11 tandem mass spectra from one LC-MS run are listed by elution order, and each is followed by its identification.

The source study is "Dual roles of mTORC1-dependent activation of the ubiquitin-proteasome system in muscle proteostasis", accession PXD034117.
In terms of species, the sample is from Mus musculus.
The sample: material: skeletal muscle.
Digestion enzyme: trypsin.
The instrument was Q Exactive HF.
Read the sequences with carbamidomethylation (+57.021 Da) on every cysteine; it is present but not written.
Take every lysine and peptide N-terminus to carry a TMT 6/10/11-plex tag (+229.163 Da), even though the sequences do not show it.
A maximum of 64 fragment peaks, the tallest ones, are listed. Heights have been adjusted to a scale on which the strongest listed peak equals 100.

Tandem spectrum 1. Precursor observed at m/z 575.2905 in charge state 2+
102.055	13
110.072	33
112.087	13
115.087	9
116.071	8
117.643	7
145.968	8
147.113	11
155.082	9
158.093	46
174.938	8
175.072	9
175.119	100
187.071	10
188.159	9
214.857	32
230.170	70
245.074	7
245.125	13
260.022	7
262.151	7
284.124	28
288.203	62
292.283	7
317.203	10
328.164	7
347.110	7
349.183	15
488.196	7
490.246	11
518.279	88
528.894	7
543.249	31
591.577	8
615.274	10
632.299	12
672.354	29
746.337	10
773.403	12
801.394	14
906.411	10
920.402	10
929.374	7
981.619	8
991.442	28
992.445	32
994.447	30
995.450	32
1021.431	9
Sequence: SSNPGESSR
Assignment confidence: 99%
Elemental formula: C42[13C]4H77N14[15N]O19
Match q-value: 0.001
Protein's organism: Mus musculus
Identified fragments: imm E at 102.055, imm R-17 at 112.087, y(1)-17 at 158.093, y(1) at 175.119, intact tag at 230.170, y(2)-17 at 245.125, y(2) at 262.151, int(PGE) at 284.124, b(1) at 317.203, y(3) at 349.183, b(3) at 518.279, y(6)-17 at 615.274, y(6) at 632.299, b(5) at 672.354, y(7) at 746.337, a(6) at 773.403, b(6) at 801.394

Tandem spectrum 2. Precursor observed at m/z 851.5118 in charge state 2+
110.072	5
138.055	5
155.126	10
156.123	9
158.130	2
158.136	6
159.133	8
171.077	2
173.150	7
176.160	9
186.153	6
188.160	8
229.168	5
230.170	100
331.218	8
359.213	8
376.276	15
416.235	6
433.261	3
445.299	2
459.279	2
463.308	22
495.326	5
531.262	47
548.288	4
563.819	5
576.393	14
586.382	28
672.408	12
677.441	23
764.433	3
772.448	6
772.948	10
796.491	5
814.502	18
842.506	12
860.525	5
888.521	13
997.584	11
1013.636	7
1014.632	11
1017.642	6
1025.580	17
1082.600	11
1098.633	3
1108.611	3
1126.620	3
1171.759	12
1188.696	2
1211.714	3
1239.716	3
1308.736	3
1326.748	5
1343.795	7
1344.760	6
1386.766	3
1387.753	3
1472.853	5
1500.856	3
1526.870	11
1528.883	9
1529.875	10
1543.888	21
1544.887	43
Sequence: EGDKHTLSK
Assignment confidence: 99%
Elemental formula: C66[13C]12H131N16[15N]3O22
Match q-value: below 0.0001
Protein's organism: Mus musculus
Identified fragments: imm H at 110.072, intact tag at 230.170, a(1) at 331.218, b(1) at 359.213, y(1) at 376.276, b(2) at 416.235, y(2)-18 at 445.299, y(2) at 463.308, int(KH) at 495.326, b(3) at 531.262, b(6)(2+) at 563.819, y(3) at 576.393, y(6)(2+) at 586.382, y(8)(2+) at 672.408, y(4) at 677.441, y(5)-18 at 796.491, y(5) at 814.502, precursor-18(2+) at 842.506, a(4) at 860.525, b(4) at 888.521, a(5) at 997.584, b(5) at 1025.580, a(6) at 1098.633, b(6)-18 at 1108.611, b(6) at 1126.620, y(6) at 1171.759, a(7) at 1211.714, b(7) at 1239.716, b(8)-18 at 1308.736, b(8) at 1326.748, y(8) at 1343.795

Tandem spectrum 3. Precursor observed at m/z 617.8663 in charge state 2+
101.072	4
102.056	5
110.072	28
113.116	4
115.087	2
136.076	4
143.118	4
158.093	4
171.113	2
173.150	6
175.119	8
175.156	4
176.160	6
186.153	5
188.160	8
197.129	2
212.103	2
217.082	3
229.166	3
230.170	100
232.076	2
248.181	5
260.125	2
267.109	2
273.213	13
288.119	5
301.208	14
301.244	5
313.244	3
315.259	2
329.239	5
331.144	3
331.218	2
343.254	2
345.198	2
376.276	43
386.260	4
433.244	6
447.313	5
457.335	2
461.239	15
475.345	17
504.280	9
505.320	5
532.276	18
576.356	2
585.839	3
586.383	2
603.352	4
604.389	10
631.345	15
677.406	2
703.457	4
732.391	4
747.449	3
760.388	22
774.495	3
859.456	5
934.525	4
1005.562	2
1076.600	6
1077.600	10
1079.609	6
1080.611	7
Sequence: ACAVEVK
Assignment confidence: 99%
Elemental formula: C48[13C]8H97N11[15N]2O15S
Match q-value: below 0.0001
Protein's organism: Mus musculus
Identified fragments: imm E at 102.056, intact tag at 230.170, a(1) at 273.213, b(1) at 301.208, int(CAV) at 331.144, y(1) at 376.276, a(2) at 433.244, y(2)-18 at 457.335, b(2) at 461.239, y(2) at 475.345, a(3) at 504.280, b(3) at 532.276, y(3)-18 at 586.383, a(4) at 603.352, y(3) at 604.389, b(4) at 631.345, y(4) at 703.457, a(5) at 732.391, b(5) at 760.388, y(5) at 774.495, b(6) at 859.456, y(6) at 934.525

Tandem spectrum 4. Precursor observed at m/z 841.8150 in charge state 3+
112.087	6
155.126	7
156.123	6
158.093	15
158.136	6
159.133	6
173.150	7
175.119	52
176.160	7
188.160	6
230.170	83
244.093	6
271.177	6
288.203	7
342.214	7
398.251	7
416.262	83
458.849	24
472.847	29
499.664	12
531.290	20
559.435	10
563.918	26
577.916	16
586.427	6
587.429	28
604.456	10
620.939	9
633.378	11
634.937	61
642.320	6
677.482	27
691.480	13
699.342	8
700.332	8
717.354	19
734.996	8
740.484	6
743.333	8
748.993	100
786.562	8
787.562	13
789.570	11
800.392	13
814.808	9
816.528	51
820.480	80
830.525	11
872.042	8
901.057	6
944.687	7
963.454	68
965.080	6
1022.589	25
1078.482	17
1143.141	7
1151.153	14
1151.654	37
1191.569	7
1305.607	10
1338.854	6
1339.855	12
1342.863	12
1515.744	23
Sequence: KKPLNIDYM[Oxidation]GEDQLR
Assignment confidence: 99%
Elemental formula: C103[13C]12H190N25[15N]3O32S
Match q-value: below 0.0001
Protein's organism: Mus musculus
Identified fragments: imm R-17 at 112.087, y(1)-17 at 158.093, y(1) at 175.119, intact tag at 230.170, int(DQ) at 244.093, y(2)-17 at 271.177, y(2) at 288.203, y(3)-18 at 398.251, y(3) at 416.262, b(2)(2+) at 472.847, y(4) at 531.290, a(1) at 559.435, b(4)(2+) at 577.916, b(1) at 587.429, b(5)(2+) at 634.937, y(5)-18 at 642.320, b(6)(2+) at 691.480, y(6)-18 at 699.342, y(6)-17 at 700.332, y(6) at 717.354, b(7)-17(2+) at 740.484, b(7)(2+) at 748.993, y(7)-64 at 800.392, precursor-64(3+) at 820.480, b(8)(2+) at 830.525, b(2) at 944.687, y(8)-64 at 963.454, y(9)-64 at 1078.482, y(10)-64 at 1191.569, y(11)-64 at 1305.607, y(13)-64 at 1515.744

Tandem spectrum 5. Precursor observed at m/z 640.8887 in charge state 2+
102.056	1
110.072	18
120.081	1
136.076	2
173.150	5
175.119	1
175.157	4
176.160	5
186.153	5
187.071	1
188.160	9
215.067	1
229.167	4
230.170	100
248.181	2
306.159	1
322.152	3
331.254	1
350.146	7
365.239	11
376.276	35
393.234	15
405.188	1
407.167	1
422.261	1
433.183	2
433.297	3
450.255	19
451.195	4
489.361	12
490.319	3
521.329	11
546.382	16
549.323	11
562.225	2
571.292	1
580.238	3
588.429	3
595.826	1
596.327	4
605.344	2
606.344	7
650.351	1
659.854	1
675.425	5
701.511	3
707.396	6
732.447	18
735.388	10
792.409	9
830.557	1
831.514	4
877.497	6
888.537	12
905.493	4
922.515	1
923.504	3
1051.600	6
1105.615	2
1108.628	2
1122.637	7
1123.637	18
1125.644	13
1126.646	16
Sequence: YGVGEGLK
Assignment confidence: 99%
Elemental formula: C53[13C]8H99N11[15N]2O16
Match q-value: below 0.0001
Protein's organism: Mus musculus
Identified fragments: imm E at 102.056, imm Y at 136.076, int(GE) at 187.071, intact tag at 230.170, a(1) at 365.239, y(1) at 376.276, b(1) at 393.234, a(2) at 422.261, b(2) at 450.255, y(2) at 489.361, a(3) at 521.329, y(3) at 546.382, b(3) at 549.323, b(4) at 606.344, y(4) at 675.425, a(5) at 707.396, y(5) at 732.447, b(5) at 735.388, b(6) at 792.409, y(6) at 831.514, a(7) at 877.497, y(7) at 888.537, b(7) at 905.493

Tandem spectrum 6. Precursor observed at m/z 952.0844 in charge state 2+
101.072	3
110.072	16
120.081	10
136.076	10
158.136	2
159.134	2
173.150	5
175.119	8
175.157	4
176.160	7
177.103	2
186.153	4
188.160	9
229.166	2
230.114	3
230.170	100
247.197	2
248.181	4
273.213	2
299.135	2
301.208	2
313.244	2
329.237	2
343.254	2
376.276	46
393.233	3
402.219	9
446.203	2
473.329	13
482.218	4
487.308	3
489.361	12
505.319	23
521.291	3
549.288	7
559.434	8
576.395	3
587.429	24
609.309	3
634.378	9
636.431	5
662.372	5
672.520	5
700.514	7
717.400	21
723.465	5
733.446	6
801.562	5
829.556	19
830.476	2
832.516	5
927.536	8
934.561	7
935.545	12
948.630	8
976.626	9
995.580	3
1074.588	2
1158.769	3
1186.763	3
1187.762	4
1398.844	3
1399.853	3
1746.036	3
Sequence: KIEFPLPDEK
Assignment confidence: 99%
Elemental formula: C81[13C]12H150N15[15N]3O23
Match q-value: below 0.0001
Protein's organism: Mus musculus
Identified fragments: imm F at 120.081, intact tag at 230.170, y(1) at 376.276, y(2)-18 at 487.308, y(2) at 505.319, a(1) at 559.434, b(1) at 587.429, a(2) at 672.520, b(2) at 700.514, y(4) at 717.400, a(3) at 801.562, b(3) at 829.556, y(5) at 830.476, y(6) at 927.536, a(4) at 948.630, b(4) at 976.626, a(6) at 1158.769, b(6) at 1186.763, b(6)+i at 1187.762, b(8) at 1398.844, b(8)+i at 1399.853

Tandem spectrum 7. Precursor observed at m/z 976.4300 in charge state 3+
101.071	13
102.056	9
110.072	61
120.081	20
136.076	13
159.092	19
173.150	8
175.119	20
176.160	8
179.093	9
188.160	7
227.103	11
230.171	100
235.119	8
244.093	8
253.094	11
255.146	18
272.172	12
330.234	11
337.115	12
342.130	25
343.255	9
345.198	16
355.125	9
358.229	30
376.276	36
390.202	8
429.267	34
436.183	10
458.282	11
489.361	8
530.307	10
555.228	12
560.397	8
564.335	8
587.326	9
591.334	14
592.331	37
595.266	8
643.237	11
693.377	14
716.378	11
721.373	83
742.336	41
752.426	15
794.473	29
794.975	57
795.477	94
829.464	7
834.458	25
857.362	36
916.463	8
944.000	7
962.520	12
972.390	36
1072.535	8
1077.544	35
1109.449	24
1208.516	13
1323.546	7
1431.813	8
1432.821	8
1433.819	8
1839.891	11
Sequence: QAYEIQDPEDWDVHDDFYCPR
Assignment confidence: 99%
Elemental formula: C127[13C]4H180N31[15N]O43S
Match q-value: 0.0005
Protein's organism: Mus musculus
Identified fragments: imm Q at 101.071, imm E at 102.056, imm H at 110.072, imm F at 120.081, imm Y at 136.076, imm W at 159.092, y(1) at 175.119, int(PE) at 227.103, intact tag at 230.171, int(QD) at 244.093, int(HD) at 253.094, y(2)-17 at 255.146, y(2) at 272.172, a(1) at 330.234, int(DPE) at 342.130, b(1) at 358.229, b(2) at 429.267, y(8)(2+) at 555.228, a(3) at 564.335, b(3) at 592.331, y(4) at 595.266, int(PEDWD) at 643.237, a(4) at 693.377, b(4) at 721.373, y(5) at 742.336, b(5) at 834.458, y(6) at 857.362, b(6) at 962.520, y(7) at 972.390, b(7) at 1077.544, y(8) at 1109.449, y(9) at 1208.516, y(10) at 1323.546

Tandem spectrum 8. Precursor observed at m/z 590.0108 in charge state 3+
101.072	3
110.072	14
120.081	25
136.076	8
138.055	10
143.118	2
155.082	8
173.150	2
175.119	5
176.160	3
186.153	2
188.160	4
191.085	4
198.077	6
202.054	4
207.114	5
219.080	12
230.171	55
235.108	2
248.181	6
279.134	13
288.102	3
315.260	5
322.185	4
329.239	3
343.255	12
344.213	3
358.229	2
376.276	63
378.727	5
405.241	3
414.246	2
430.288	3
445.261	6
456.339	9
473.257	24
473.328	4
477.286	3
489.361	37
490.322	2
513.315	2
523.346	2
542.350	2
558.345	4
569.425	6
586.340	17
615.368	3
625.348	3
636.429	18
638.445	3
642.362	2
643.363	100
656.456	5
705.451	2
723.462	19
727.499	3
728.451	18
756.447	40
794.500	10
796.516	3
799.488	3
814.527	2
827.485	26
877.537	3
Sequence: GGELGLAM[Oxidation]ASFLK
Assignment confidence: 99%
Elemental formula: C74[13C]8H136N16[15N]2O22S
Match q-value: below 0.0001
Identified fragments: imm F at 120.081, int(AM[Oxidation]-28) at 191.085, int(SF-28) at 207.114, int(AM[Oxidation]) at 219.080, intact tag at 230.171, int(SF) at 235.108, b(2) at 344.213, y(1) at 376.276, a(3) at 445.261, b(3) at 473.257, y(2) at 489.361, a(4) at 558.345, b(4) at 586.340, a(5) at 615.368, b(5)-18 at 625.348, y(3) at 636.429, b(5) at 643.363, y(4)-18 at 705.451, y(4) at 723.462, a(6) at 728.451, b(6) at 756.447, y(5) at 794.500, a(7) at 799.488, b(7) at 827.485, y(6)-64 at 877.537

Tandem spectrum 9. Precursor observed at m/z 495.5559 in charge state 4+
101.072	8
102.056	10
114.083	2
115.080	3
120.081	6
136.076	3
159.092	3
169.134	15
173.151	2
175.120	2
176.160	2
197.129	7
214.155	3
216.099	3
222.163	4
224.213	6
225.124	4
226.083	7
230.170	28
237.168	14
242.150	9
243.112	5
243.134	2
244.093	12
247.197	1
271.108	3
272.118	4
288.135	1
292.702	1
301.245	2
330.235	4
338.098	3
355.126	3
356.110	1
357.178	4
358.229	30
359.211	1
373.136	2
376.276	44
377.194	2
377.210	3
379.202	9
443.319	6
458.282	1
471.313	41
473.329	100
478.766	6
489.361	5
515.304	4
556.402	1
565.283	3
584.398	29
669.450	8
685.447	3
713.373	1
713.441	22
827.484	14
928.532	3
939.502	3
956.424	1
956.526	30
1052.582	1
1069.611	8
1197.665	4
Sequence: QILENELQIPVPK
Assignment confidence: 99%
Elemental formula: C85[13C]8H157N19[15N]2O25
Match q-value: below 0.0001
Protein's organism: Mus musculus
Identified fragments: imm Q at 101.072, imm E at 102.056, int(PV-28) at 169.134, int(PV) at 197.129, int(LQ-28) at 214.155, int(EN-28) at 216.099, int(LE-18) at 225.124, int(EN-18) at 226.083, intact tag at 230.170, y(2)(2+) at 237.168, int(LQ) at 242.150, int(LE) at 243.134, int(EN) at 244.093, a(1) at 330.235, int(ENE-18) at 355.126, int(LEN) at 357.178, b(1) at 358.229, int(ENE) at 373.136, y(1) at 376.276, a(2) at 443.319, b(2) at 471.313, y(2) at 473.329, a(3) at 556.402, b(3) at 584.398, y(4) at 669.450, a(4) at 685.447, b(4) at 713.441, b(5) at 827.484, a(6) at 928.532, b(6)-17 at 939.502, b(6) at 956.526, b(7)-17 at 1052.582, b(7) at 1069.611, b(8) at 1197.665

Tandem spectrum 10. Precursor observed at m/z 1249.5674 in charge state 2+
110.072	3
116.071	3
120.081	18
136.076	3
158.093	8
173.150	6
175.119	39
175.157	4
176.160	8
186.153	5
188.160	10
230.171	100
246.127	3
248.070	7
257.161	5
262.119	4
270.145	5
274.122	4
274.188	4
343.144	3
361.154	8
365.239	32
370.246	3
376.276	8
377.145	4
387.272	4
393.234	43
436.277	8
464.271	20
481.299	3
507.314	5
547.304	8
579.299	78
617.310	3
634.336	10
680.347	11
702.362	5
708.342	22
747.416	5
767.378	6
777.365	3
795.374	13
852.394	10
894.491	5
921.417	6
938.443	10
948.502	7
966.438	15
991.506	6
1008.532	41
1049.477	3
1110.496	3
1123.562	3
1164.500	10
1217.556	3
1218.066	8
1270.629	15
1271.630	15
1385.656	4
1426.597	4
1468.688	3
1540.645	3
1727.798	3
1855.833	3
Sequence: YADESGNM[Oxidation]DFDNFISCLVR
Assignment confidence: 99%
Elemental formula: C104[13C]4H161N26[15N]O37S2
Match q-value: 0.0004
Protein's organism: Mus musculus
Identified fragments: imm F at 120.081, imm Y at 136.076, y(1)-17 at 158.093, y(1) at 175.119, intact tag at 230.171, int(CL-28) at 246.127, int(SC) at 248.070, y(2)-17 at 257.161, int(NF) at 262.119, int(CL) at 274.122, y(2) at 274.188, int(ISC-18) at 343.144, int(ISC) at 361.154, a(1) at 365.239, y(3)-17 at 370.246, int(FDN) at 377.145, y(3) at 387.272, b(1) at 393.234, a(2) at 436.277, b(2) at 464.271, y(4) at 547.304, b(3) at 579.299, y(5)-17 at 617.310, y(5) at 634.336, a(4) at 680.347, b(4) at 708.342, y(6) at 747.416, a(5) at 767.378, b(5)-18 at 777.365, b(5) at 795.374, b(6) at 852.394, y(7) at 894.491, a(7) at 938.443, b(7) at 966.438, y(8)-17 at 991.506, y(8) at 1008.532, b(8)-64 at 1049.477, y(9) at 1123.562, b(9)-64 at 1164.500, y(10) at 1270.629, y(10)+i at 1271.630, y(11) at 1385.656, b(11)-64 at 1426.597, y(12)-64 at 1468.688, b(12)-64 at 1540.645, y(16)-64 at 1855.833

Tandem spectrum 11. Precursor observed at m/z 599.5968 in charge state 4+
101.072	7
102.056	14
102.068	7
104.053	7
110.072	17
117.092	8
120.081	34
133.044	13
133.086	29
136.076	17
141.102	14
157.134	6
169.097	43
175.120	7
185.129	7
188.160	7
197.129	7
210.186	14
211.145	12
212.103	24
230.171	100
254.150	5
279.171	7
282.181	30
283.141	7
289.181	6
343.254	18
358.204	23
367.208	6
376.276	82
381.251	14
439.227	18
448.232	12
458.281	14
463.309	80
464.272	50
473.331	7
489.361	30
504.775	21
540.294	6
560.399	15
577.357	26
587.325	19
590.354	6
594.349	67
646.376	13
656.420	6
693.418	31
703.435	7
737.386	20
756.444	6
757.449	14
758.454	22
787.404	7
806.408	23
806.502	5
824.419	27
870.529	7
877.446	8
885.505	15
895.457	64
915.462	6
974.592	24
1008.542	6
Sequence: YAICSALAASALPALVMSK
Assignment confidence: 99%
Elemental formula: C102[13C]8H185N23[15N]2O29S2
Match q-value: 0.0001
Protein's organism: Mus musculus
Identified fragments: imm M at 104.053, imm C(cam) at 133.044, imm Y at 136.076, int(PA-28) at 141.102, int(AI-28) at 157.134, int(PA) at 169.097, int(AI) at 185.129, int(LP) at 211.145, intact tag at 230.171, int(ALP) at 282.181, y(1) at 376.276, int(PALV) at 381.251, y(2) at 463.309, b(2) at 464.272, b(3) at 577.357, y(3) at 594.349, y(4) at 693.418, b(4) at 737.386, b(5)-18 at 806.408, y(5) at 806.502, b(5) at 824.419, b(6)-18 at 877.446, b(6) at 895.457, y(7) at 974.592, b(7) at 1008.542